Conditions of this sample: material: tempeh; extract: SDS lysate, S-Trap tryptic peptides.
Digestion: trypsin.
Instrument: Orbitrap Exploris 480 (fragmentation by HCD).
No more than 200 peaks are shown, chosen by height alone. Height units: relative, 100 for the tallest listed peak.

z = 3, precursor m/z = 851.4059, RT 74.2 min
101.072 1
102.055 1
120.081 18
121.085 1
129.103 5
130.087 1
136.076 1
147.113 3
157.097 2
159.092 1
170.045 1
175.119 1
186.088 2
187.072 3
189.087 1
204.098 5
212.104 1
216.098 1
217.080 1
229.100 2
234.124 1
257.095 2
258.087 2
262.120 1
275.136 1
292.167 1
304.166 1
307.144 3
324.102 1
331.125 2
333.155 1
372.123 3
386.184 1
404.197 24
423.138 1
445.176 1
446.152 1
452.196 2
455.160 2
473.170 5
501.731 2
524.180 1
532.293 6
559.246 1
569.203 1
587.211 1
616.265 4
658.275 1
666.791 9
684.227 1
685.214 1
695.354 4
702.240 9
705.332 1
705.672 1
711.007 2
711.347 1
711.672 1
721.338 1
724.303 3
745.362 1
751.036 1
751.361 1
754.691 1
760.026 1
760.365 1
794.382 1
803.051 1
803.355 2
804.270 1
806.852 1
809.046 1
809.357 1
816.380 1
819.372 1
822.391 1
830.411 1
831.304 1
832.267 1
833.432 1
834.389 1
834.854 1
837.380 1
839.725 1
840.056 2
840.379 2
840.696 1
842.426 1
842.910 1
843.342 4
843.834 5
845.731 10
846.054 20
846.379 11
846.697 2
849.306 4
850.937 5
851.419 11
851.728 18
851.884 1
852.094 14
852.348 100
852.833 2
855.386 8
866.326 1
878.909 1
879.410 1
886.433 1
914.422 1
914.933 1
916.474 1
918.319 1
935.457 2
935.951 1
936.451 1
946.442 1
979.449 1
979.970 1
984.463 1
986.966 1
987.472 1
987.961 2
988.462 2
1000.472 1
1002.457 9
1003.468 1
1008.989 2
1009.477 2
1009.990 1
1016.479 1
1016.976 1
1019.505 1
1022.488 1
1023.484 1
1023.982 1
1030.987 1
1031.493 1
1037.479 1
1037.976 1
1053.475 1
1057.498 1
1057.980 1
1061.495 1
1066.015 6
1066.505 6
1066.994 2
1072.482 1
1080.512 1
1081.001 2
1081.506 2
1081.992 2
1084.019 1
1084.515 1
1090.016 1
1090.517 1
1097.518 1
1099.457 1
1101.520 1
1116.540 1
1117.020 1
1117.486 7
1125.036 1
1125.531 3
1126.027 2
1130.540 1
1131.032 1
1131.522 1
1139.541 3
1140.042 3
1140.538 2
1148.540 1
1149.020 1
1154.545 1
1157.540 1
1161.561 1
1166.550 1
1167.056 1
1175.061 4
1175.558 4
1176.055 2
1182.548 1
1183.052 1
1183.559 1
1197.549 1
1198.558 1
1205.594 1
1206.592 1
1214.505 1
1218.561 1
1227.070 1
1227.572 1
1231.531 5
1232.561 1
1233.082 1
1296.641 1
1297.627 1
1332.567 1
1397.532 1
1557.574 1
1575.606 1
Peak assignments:
y2 204.10
y3 275.14
y19^2 1030.99
y21^2 1125.04
y22^2 1198.56
y23^2 1227.07
b2 157.10
b3 304.17
b13 1296.64
b17^2 878.91
b18^2 935.46
b19^2 1008.99
b20^2 1066.02
b21^2 1139.54
b22^2 1175.06
y2-18 186.09
y2-17 187.07
y4-18 404.20
y23-17^2 1218.56
b19-17^2 1000.47
b20-17^2 1057.50
b21-18^2 1130.54
b22-17^2 1166.55
a2 129.10
precursor-17^3 845.73
internal NFA 333.16
F immonium 120.08
F immonium isotope 121.09
b17^2 isotope 879.41
b18^2 isotope 935.95
b18^2 2nd isotope 936.45
y19^2 isotope 1031.49
y21^2 isotope 1125.53
y21^2 2nd isotope 1126.03
b21-18^2 isotope 1131.03
b21^2 isotope 1140.04
b21^2 2nd isotope 1140.54
b22-17^2 isotope 1167.06
b22^2 isotope 1175.56
b22^2 2nd isotope 1176.06
y23^2 isotope 1227.57
Top candidate: VGFSTSSLHSHGVKC(cam)GDLFNFANA [high, 90%]
Modified residues: carbamidomethylation on C15; Formula: C112H166N32O35S; Theoretical neutral mass: 2551.1914 Da; Backbone bonds with an ion: 11 of 23; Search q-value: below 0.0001; Order not fixed by the main ion series: S4-T5, S6-V13, K14-D17, N23-A24